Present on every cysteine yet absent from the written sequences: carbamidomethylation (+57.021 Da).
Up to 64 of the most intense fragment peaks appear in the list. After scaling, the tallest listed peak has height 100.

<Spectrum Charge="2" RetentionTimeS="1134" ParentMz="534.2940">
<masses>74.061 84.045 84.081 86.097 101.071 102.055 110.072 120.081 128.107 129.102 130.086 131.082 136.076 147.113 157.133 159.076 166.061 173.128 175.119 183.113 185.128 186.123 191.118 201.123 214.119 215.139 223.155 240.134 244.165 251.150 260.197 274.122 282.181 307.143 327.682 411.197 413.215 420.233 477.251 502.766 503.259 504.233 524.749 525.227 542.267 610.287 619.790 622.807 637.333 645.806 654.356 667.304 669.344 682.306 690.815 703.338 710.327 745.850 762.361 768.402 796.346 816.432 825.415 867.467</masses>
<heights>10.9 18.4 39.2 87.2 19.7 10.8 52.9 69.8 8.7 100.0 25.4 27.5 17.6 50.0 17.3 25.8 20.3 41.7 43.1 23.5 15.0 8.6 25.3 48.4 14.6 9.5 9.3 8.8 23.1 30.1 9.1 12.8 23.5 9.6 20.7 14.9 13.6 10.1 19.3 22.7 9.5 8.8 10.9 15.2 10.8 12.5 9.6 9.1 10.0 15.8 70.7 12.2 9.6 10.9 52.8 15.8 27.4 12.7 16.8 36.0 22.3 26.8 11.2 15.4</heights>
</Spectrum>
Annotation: y1 = 147.113, y2 = 244.165, y6 = 654.356, y6^2 = 327.682, y7 = 768.402, y8 = 867.467, b2 = 201.123, y1-18 = 129.102, y1-17 = 130.086, y6-17 = 637.333, b2-18 = 183.113, b3-18 = 282.181, a2 = 173.128, int(PANQ) = 411.197, imm T = 74.061, imm Q-17 = 84.045, imm K-17 = 84.081, imm Q = 101.071
Putative peptide: VTVNPANQPK
Estimated probability: 0.99
Modified residues: none
Calculated monoisotopic mass: 1066.5771 Da
Precursor error: -3.4 ppm
Bond coverage: 5 of 9
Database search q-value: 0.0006

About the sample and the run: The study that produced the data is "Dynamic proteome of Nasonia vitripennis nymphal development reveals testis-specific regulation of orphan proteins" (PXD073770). The sample was taken from Nasonia vitripennis. Enzyme: trypsin. The instrument used was Q Exactive HF.